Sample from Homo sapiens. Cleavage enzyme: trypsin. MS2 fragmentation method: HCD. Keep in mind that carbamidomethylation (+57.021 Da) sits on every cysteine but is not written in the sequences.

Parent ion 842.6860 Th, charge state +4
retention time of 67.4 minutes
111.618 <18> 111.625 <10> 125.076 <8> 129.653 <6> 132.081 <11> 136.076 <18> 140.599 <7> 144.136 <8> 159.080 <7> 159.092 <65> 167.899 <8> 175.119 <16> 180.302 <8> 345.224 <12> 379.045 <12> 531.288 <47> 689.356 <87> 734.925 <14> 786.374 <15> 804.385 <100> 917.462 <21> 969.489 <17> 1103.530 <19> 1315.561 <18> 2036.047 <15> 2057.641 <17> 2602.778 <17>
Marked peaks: y1 +R = 175.119; y3 +GL = 345.224; y5 +GE = 531.288; y7 +GT = 689.356; y8 +D = 804.385; y9 +I = 917.462; y8-H2O = 786.374; imm(Y) = 136.076; imm(W) = 159.092
Candidate sequences: {"GIKQVYMSLPQGEKVQAMYIWIDGTGEGLR": 0.60}
Precursor neutral mass: 3366.715 Da